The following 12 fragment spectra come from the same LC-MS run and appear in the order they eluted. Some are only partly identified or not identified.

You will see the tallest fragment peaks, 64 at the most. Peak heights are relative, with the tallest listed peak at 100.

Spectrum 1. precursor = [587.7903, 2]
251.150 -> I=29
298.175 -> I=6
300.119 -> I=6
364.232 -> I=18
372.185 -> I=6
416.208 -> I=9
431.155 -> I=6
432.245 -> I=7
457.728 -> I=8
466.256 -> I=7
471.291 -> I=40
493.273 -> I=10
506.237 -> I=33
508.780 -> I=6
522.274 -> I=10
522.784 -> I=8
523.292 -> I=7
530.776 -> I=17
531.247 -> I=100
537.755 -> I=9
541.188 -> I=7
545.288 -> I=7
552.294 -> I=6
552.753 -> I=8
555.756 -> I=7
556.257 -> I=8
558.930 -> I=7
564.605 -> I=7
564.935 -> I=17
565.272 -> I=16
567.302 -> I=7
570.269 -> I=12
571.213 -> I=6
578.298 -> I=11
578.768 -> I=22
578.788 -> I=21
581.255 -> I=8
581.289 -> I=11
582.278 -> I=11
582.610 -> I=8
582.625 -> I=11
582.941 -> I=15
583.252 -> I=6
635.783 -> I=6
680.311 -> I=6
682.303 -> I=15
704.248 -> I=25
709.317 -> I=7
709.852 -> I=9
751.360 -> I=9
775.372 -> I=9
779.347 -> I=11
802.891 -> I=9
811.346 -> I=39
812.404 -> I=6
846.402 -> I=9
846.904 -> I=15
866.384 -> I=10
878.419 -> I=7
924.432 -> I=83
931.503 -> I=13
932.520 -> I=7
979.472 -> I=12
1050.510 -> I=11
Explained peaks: y9++ = 531.247 | y8 = 924.432 | y7 = 811.346 | b2 = 251.150 | precursor-H2O++ = 578.788 | b3 = 364.232 | y6 = 682.303 | b4 = 493.273 | y5 = 581.255
Best candidate: LHIETSEMSK
Assignment confidence: moderate
Other possibilities: LHIETTDMSK (very weak)

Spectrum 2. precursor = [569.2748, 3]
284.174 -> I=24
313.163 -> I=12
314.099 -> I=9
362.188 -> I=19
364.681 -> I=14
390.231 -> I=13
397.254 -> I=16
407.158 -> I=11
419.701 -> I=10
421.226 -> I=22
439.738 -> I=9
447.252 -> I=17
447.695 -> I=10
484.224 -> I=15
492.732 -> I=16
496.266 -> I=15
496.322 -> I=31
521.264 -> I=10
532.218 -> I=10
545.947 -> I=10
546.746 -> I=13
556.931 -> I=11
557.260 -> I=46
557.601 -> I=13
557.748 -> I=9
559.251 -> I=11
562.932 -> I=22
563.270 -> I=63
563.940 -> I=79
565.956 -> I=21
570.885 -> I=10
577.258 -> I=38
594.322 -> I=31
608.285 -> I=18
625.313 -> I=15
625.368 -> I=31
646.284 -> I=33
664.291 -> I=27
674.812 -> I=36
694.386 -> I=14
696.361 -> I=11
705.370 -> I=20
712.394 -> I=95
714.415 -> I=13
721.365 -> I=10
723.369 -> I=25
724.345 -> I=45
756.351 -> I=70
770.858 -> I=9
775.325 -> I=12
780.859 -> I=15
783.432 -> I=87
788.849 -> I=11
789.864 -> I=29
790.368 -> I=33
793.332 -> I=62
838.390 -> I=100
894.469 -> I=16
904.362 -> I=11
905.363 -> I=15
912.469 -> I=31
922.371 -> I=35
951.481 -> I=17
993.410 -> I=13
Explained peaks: -
Best candidate: unknown
A peptide near this m/z would explain some peaks: KMVHEMIDEFGKDK (3+, m/z 569.61): b4 = 496.266 | y5 = 594.322 | b5 = 625.313 | y6 = 723.369 | b6 = 756.351 | y7 = 838.390 | y8 = 951.481

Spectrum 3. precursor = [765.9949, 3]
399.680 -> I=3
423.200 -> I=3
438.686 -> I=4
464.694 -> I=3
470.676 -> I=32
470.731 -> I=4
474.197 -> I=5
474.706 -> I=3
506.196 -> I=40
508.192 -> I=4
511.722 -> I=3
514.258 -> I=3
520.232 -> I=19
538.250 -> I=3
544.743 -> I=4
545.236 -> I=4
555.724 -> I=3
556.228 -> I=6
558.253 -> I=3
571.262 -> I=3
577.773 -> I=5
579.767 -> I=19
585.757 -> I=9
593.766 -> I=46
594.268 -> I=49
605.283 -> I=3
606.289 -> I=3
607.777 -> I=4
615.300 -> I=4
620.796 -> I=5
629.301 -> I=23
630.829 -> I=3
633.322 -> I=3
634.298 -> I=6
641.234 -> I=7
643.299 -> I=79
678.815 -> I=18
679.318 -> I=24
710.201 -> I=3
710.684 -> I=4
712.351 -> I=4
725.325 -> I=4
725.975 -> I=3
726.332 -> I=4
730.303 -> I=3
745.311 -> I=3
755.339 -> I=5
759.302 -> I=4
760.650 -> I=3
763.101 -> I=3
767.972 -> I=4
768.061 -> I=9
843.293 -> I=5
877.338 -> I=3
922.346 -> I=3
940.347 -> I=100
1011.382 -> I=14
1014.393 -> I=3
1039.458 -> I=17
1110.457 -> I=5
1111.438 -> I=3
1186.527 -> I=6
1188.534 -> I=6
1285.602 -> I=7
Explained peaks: y8 = 940.347 | b13++ = 643.299 | b12++ iso1 = 594.268 | b12++ = 593.766 | y9++ = 506.196 | y8++ = 470.676 | b14++ iso1 = 679.318 | b11++ = 520.232 | b14++ = 678.815 | b11 = 1039.458 | y9 = 1011.382 | y5 = 641.234 | b13 = 1285.602 | b13-H2O++ = 634.298 | b12 = 1186.527 | y10 = 1110.457 | y9-CH4SO++ = 474.197 | y7 = 843.293 | y10++ = 555.724 | b11-NH3++ = 511.722
Best candidate: MAVSHAQAGADFVAPSDM[Oxidation]M[Oxidation]DGR
Assignment confidence: strong
Other possibilities: n/a
Bonds covered: 6 of 21

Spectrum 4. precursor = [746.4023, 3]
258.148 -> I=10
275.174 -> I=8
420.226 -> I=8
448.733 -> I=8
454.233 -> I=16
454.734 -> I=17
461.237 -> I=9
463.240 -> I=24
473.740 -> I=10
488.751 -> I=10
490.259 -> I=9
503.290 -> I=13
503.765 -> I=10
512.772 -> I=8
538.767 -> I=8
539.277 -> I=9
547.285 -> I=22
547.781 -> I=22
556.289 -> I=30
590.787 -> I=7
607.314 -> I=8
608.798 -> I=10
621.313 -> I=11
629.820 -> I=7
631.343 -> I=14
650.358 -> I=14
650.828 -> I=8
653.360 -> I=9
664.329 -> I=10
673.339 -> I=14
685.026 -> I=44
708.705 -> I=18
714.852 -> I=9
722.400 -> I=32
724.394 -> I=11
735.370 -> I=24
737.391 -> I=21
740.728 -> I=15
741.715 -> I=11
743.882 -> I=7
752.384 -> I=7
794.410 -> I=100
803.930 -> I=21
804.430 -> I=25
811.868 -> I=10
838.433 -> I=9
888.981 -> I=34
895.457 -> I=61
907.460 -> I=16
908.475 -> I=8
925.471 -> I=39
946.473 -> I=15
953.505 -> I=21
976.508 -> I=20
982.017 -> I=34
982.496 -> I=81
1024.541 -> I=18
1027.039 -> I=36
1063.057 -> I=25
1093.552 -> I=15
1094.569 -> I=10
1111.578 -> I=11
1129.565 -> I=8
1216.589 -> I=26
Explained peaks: -
Best candidate: no confident match
A peptide near this m/z would explain some peaks: KPLDQAANSVSFSTGSFNTLR (3+, m/z 747.38): y4 = 503.290 | y5 = 650.358 | b6 = 653.360 | b7 = 724.394 | y6 = 737.391 | y8 = 895.457 | b9 = 925.471 | y9 = 982.496 | b10 = 1024.541 | b11 = 1111.578 | y10 = 1129.565 | y11 = 1216.589

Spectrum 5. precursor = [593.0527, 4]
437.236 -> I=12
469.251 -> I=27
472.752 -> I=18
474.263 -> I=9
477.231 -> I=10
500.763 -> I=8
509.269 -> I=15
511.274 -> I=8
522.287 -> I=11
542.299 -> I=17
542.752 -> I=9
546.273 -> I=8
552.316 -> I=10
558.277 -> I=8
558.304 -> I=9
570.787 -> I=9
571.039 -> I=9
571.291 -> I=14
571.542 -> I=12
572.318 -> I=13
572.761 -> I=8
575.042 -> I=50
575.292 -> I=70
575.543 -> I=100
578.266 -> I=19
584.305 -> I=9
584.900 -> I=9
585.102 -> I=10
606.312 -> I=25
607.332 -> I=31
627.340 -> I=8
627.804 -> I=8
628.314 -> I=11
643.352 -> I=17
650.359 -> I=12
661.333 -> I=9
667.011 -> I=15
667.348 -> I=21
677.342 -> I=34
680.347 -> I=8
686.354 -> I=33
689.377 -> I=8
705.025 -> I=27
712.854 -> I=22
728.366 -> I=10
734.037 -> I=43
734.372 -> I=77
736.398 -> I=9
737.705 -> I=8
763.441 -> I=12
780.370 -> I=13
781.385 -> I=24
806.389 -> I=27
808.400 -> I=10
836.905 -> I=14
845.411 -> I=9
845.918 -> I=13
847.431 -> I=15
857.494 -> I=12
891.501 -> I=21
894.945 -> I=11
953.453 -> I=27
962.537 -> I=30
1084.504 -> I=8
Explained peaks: -
Best candidate: unassigned
A peptide near this m/z would explain some peaks: APSGGPLVQHAVVAMFEAHHQGK (4+, m/z 592.80): y4 = 469.251 | y5 = 606.312 | y7 = 806.389 | y8 = 953.453 | y9 = 1084.504

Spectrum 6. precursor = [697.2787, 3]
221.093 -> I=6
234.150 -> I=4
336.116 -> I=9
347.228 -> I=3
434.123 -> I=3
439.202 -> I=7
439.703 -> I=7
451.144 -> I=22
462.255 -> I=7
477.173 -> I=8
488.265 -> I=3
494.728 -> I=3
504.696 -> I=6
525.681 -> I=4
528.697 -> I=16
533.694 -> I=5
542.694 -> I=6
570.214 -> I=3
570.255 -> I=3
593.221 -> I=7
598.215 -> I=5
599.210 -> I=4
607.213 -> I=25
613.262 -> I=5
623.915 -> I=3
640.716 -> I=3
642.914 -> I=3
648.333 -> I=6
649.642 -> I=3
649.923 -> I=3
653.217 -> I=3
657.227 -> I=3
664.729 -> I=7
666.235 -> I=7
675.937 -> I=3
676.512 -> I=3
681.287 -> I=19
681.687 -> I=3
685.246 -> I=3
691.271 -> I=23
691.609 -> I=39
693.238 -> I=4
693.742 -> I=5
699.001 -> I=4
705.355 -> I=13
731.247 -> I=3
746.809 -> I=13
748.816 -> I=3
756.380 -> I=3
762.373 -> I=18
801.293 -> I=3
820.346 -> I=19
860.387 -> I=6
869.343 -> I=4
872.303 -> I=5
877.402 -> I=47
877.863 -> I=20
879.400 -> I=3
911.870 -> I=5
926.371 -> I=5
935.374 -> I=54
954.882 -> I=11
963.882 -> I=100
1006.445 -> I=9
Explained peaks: -
Best candidate: no peptide assigned

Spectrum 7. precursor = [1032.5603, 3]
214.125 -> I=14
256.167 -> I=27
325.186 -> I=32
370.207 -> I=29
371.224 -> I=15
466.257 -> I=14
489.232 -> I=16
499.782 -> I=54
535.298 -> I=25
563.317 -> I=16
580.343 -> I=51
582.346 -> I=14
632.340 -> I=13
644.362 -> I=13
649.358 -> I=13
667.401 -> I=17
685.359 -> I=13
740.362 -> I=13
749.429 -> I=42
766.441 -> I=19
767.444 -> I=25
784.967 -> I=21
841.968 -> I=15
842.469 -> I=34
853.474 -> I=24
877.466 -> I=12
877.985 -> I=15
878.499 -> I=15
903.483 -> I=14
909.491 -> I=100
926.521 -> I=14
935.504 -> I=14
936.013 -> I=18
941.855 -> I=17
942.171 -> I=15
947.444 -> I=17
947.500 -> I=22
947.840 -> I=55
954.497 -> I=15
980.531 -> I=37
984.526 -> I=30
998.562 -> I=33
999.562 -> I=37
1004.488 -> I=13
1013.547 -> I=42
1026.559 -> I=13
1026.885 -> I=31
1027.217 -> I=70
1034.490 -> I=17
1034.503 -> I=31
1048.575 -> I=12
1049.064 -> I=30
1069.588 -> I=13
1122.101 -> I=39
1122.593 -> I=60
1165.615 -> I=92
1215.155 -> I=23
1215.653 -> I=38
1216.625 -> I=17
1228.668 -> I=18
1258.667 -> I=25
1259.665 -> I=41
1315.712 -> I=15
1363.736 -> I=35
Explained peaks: -
Best candidate: no confident match

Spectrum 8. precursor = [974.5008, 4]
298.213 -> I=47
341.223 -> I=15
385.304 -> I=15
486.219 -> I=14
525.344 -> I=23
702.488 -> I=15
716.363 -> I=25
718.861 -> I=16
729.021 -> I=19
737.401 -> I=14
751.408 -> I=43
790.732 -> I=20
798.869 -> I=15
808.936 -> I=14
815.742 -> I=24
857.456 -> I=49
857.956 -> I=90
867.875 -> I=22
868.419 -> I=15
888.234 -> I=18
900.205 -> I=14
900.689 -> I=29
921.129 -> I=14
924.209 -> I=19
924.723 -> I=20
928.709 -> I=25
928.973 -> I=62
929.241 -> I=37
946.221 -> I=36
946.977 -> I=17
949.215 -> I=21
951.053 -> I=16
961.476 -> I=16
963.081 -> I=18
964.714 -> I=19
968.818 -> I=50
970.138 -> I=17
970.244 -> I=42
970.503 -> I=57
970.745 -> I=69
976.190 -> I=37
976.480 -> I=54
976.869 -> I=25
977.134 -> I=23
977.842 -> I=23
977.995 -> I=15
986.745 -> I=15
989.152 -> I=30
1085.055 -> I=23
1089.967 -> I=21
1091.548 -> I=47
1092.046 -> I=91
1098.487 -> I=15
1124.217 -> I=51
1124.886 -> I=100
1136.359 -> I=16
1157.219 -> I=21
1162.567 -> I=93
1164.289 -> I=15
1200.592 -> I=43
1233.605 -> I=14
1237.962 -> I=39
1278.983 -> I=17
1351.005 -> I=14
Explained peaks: b19-NH3++ = 1092.046 | b15++ iso1 = 857.956 | b17++ = 970.503 | y28+++ = 1124.217 | b15++ = 857.456 | b3 = 298.213 | y18++ = 1091.548 | precursor-NH3++++ = 970.244 | b5 = 525.344 | y30++++ = 900.205
Best candidate: LALLNPNVHYHEVNVPEYPLFHYQPYELALSSK
Assignment confidence: weak
Other possibilities: n/a

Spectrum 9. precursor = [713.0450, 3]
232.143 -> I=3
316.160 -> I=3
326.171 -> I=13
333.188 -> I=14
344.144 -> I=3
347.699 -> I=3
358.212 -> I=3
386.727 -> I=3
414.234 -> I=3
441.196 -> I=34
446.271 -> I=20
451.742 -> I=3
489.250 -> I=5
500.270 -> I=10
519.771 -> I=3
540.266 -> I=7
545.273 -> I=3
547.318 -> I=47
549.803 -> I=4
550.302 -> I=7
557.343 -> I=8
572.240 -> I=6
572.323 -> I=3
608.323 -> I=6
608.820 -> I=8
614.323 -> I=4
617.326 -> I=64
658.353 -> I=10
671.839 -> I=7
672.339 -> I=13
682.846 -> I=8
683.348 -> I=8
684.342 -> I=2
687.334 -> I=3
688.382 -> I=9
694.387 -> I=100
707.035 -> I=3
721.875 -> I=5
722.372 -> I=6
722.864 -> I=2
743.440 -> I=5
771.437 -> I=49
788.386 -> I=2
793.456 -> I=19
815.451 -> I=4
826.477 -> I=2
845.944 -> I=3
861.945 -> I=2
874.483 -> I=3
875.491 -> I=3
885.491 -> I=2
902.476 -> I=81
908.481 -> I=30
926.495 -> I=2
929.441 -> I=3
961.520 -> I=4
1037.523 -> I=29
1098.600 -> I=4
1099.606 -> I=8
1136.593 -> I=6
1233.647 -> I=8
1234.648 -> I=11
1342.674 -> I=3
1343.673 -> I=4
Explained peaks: -
Best candidate: unassigned

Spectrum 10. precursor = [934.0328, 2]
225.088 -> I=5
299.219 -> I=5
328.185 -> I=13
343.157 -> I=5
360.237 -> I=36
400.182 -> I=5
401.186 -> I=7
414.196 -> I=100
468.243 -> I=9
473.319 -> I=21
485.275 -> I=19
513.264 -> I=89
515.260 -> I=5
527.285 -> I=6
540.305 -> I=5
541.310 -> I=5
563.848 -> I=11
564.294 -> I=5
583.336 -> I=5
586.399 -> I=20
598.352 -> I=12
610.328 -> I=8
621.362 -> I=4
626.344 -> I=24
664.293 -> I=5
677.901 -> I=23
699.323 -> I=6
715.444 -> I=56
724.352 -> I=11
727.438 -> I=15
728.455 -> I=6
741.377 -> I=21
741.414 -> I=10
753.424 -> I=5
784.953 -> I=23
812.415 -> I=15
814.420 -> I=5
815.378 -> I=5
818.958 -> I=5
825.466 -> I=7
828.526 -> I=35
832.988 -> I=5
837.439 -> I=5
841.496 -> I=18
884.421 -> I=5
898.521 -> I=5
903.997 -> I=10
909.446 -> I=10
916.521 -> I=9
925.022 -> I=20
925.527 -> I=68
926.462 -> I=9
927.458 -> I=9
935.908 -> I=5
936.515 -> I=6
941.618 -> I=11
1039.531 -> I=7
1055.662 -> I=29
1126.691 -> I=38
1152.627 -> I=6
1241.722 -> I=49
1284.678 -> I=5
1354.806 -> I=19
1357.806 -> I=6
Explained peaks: b4 = 414.196 | b5 = 513.264 | precursor-NH3++ = 925.527 | y6 = 715.444 | y11 = 1241.722 | y10 = 1126.691 | y3 = 360.237 | y7 = 828.526 | y9 = 1055.662 | b6 = 626.344 | y14++ = 784.953 | y12++ = 677.901 | y4 = 473.319 | b7 = 741.377 | y5 = 586.399 | precursor-H2O++ = 925.022 | y12 = 1354.806 | y15++ = 841.496 | b8 = 812.415 | y13++ = 727.438 | int IDV = 328.185 | a6 = 598.352 | y8 = 941.618 | b7-NH3 = 724.352 | y10++ = 563.848 | b9 iso1 = 927.458 | b9 = 926.462 | b10 = 1039.531 | b11 = 1152.627 | y15-NH3++ = 832.988 | y16++ = 898.521 | y11++ = 621.362
Best candidate: ANIDVLDANLLELLGKR
Assignment confidence: very strong
Other possibilities: n/a
Bonds covered: 14 of 16

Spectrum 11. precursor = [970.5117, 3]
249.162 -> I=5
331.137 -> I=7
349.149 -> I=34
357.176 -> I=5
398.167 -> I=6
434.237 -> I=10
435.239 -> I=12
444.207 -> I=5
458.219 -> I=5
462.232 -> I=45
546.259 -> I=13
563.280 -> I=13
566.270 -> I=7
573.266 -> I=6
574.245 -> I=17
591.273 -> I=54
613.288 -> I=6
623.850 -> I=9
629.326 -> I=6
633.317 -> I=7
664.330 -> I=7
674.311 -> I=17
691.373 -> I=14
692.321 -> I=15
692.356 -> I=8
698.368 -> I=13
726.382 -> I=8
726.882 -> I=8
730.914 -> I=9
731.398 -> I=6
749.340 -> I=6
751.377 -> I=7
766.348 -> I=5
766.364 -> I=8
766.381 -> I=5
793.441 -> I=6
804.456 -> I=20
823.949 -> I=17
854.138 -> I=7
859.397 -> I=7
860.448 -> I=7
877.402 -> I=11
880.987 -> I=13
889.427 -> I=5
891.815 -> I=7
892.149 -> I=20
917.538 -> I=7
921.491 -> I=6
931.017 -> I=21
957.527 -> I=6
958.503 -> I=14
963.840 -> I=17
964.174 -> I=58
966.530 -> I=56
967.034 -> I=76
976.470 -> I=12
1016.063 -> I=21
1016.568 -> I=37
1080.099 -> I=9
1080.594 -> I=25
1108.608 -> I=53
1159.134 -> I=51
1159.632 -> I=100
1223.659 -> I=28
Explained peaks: -
Best candidate: unassigned
A peptide near this m/z would explain some peaks: FSNLETGQVATIDATISLELITEASKR (3+, m/z 969.84): b3 = 349.149 | b4 = 462.232 | y6 = 691.373 | b6 = 692.321 | y7 = 804.456 | b8 = 877.402 | y8 = 917.538 | b9 = 976.470

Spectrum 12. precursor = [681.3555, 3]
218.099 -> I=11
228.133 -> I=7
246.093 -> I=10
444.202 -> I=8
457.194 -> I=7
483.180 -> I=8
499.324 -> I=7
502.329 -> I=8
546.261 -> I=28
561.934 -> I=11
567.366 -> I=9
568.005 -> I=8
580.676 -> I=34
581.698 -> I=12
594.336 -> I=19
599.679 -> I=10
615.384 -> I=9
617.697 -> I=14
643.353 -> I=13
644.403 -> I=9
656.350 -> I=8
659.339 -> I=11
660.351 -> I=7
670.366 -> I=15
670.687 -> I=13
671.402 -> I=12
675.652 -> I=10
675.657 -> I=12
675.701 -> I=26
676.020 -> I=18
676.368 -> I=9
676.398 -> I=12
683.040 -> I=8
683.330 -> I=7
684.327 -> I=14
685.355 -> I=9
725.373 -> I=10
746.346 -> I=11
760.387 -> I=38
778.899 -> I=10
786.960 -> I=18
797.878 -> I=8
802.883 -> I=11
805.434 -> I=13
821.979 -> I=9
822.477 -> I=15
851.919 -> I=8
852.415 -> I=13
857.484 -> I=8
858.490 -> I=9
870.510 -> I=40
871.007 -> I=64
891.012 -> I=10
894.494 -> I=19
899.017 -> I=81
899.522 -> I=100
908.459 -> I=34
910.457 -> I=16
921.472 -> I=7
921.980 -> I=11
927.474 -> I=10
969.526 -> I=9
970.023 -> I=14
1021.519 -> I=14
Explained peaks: -
Best candidate: unidentified

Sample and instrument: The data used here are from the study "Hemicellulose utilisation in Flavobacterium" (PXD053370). Material from Flavobacterium sp. F52 was analysed. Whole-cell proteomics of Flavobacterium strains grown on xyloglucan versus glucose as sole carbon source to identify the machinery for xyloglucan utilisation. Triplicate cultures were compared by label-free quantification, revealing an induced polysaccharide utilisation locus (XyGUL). Experimental condition: material: whole cells; medium: minimal A medium with glucose. Digest: trypsin. Instrument of acquisition: Orbitrap Fusion.